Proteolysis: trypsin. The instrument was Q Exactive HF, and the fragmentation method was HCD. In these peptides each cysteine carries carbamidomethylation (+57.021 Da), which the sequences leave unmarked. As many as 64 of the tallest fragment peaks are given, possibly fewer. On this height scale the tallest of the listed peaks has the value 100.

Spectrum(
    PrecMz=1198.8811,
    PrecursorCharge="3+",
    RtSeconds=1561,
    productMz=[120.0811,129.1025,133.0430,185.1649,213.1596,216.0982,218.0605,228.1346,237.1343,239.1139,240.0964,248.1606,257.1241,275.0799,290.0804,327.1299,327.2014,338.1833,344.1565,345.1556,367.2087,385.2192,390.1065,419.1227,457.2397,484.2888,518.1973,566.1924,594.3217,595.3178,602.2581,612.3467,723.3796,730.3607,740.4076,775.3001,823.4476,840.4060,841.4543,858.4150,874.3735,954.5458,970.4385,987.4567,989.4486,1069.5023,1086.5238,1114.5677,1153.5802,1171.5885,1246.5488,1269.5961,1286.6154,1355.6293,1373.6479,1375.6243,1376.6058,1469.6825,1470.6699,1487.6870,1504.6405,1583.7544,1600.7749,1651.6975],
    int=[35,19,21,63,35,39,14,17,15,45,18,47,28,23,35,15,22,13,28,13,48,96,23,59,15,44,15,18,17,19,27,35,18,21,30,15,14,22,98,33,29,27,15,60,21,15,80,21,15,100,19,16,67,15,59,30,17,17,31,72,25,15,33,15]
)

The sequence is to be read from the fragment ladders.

Precursor m/z = 1198.8811, charge = 3+, neutral mass = 3593.621 Da.

y fragments, read from the C-terminus, starting with one water and one proton (19.018):
y2 248.1606: +229.1428 = perhaps K + T (order unknown)
y3 385.2192: +137.0586 = H
y4 484.2888: +99.0696 = V
y5 612.3467: +128.0579 = Q
y6 740.4076: +128.0609 = Q
y7 841.4543: +101.0467 = T
y8 954.5458: +113.0915 = L/I
y9 1114.5677: +160.0219 = C(+57.02)
y10 1171.5885: +57.0208 = G
y11 1286.6154: +115.0269 = perhaps D
y12 1373.6479: +87.0325 = S
y13 1487.6870: +114.0391 = N
y14 1600.7749: +113.0879 = L/I
Going from the last y ion to the whole peptide (MH+): 1993.85 = a stretch of undetermined residues

Take a proton (1.007) as the start and read the b series from the N-terminus:
b2 213.1596: +212.1523 = perhaps L/I + V (order unknown)
b3 327.2014: +114.0418 = N
b5 602.2581: +275.0567 = perhaps C(+57.02) + D (order unknown)
b6 730.3607: +128.1026 = K
b7 858.4150: +128.0543 = Q
b8 987.4567: +129.0417 = E
b9 1086.5238: +99.0671 = V
b10 1246.5488: +160.0250 = C(+57.02)
b12 1504.6405: +258.0917 = perhaps E + E
b13 1651.6975: +147.0570 = F

b 1651.6975 plus y 1600.7749 differs from the neutral mass plus two protons by 343.16 = a stretch of undetermined residues

That gives <gap 212.1523>N<gap 275.0567>KQEVC<gap 258.0917>F<gap 343.16>LNS<gap 115.0269>GCLTQQVH<gap 229.1428>; these steps do not settle the rest. L = Leu or Ile.

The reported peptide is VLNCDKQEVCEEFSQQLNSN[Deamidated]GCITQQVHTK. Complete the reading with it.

The gap of 212.1523 is VL, calculated 212.152.
The gap of 275.0567 is C[Carbamidomethyl]D, calculated 275.058.
The gap of 258.0917 is EE, calculated 258.085.
The gap of 343.16 is SQQ, calculated 343.149.
The gap of 115.0269 is N[Deamidated], calculated 115.027.
The gap of 229.1428 is TK, calculated 229.143.
Calculated mass 3593.618 Da; observed 3593.621 Da.

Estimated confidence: very strong, 99%
Marked peaks:
m/z 248.1606: y2
m/z 385.2192: y3
m/z 484.2888: y4
m/z 612.3467: y5
m/z 740.4076: y6
m/z 841.4543: y7
m/z 954.5458: y8
m/z 1114.5677: y9
m/z 1171.5885: y10
m/z 1286.6154: y11
m/z 1373.6479: y12
m/z 1487.6870: y13
m/z 1600.7749: y14
m/z 213.1596: b2
m/z 327.2014: b3
m/z 602.2581: b5
m/z 730.3607: b6
m/z 858.4150: b7
m/z 987.4567: b8
m/z 1086.5238: b9
m/z 1246.5488: b10
m/z 1504.6405: b12
m/z 1651.6975: b13
m/z 129.1025: y1-H2O
m/z 367.2087: y3-H2O
m/z 595.3178: y5-NH3
m/z 723.3796: y6-NH3
m/z 823.4476: y7-H2O
m/z 1153.5802: y10-H2O
m/z 1269.5961: y11-NH3
m/z 1355.6293: y12-H2O
m/z 1469.6825: y13-H2O
m/z 1470.6699: y13-NH3
m/z 1583.7544: y14-NH3
m/z 840.4060: b7-H2O
m/z 970.4385: b8-NH3
m/z 1069.5023: b9-NH3
m/z 185.1649: a2
m/z 216.0982: SQ internal
m/z 218.0605: GC internal
m/z 228.1346: LN internal
m/z 237.1343: VH internal
m/z 239.1139: HT internal
m/z 257.1241: QQ internal
m/z 275.0799: NC internal
m/z 290.0804: CE internal
m/z 338.1833: VHT internal
m/z 344.1565: SQQ internal
m/z 390.1065: NCD internal
m/z 419.1227: CEE internal
m/z 457.2397: SQQL internal
m/z 566.1924: CEEF internal
m/z 120.0811: F immonium
m/z 133.0430: C(cam) immonium